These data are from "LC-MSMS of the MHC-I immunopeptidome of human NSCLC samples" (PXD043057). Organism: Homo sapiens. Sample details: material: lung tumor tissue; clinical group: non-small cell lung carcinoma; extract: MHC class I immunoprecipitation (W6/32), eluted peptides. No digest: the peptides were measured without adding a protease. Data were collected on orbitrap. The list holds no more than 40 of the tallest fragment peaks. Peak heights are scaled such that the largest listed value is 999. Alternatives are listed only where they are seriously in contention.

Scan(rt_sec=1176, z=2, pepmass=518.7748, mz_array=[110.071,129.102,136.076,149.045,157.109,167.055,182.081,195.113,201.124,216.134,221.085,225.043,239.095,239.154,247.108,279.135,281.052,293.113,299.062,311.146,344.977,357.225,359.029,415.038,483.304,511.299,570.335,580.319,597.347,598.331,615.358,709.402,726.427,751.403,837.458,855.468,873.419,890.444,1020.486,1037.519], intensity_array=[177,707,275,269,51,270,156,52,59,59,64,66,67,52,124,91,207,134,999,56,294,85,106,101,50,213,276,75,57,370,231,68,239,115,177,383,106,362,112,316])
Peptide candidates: {"RLSPGSKEY": 0.99}
Precursor mass error: +0.1 ppm; Intensity explained: 33%; Backbone bonds with an ion: 5 of 8; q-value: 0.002; Protein: RNA polymerase II elongation factor ELL2 (ELL2, O00472); Location: 578-586; Organism: Homo sapiens; Measured neutral mass: 1035.535 Da; Order not shown by the fragments: R1-S3, P4-G5
Peaks accounted for:
- 182.081: y1+
- 357.225: b3+
- 511.299: b5+
- 598.331: b6+
- 726.427: b7+
- 855.468: b8+
- 293.113: y2-H2O+
- 580.319: b6-H2O+
- 709.402: b7-NH3+
- 837.458: b8-H2O+
- 483.304: a5+
- 570.335: a6+
- 136.076: Y immonium